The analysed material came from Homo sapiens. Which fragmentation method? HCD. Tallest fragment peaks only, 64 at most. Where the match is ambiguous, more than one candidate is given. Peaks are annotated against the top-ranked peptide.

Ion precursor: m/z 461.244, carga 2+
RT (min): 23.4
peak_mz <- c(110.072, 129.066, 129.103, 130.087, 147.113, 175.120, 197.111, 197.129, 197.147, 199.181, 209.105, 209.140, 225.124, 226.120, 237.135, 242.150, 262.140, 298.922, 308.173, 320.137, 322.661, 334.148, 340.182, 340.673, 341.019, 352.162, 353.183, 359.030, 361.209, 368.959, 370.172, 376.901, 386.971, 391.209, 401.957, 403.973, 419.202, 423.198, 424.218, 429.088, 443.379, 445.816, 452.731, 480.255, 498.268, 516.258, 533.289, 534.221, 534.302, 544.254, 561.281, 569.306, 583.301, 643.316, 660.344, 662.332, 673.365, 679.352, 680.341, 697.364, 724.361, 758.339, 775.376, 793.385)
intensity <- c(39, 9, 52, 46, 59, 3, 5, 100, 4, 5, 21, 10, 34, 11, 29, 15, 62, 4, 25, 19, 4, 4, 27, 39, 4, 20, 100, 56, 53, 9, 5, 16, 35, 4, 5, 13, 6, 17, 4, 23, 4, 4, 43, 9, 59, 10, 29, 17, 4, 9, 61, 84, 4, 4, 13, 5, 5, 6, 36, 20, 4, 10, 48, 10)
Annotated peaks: 147.113 -> y_1 +K | 262.140 -> y_2 +D | 361.209 -> y_3 +V | 498.268 -> y_4 +H | 569.306 -> y_5 +A | 697.364 -> y_6 +Q | 225.124 -> b_2 +[Gln->pyro-Glu]-QL | 353.183 -> b_3 +Q | 424.218 -> b_4 +A | 561.281 -> b_5 +H | 660.344 -> b_6 +V | 775.376 -> b_7 +D | 129.103 -> y_1-H2O | 130.087 -> y_1-NH3 | 480.255 -> y_4-H2O | 679.352 -> y_6-H2O | 680.341 -> y_6-NH3 | 340.182 -> y_6-H2O^2 | 340.673 -> y_6-NH3^2 | 544.254 -> b_5-NH3 | 643.316 -> b_6-NH3 | 197.129 -> a_2 | 452.731 -> prec-NH3^2 | 209.105 -> int. AH | 209.140 -> int. HV-CO | 237.135 -> int. HV | 242.150 -> int. LQ | 308.173 -> int. AHV | 352.162 -> int. HVD | 423.198 -> int. AHVD | 110.072 -> imm(H)
Likeliest peptide: [Gln->pyro-Glu]-QLQAHVDK (prob. 0.99)
Modifications: cyclisation to pyroglutamate on the N-terminus
Monoisotopic mass: 920.4716 Da
Species: Homo sapiens
Residues the ladder does not order: Q1-L2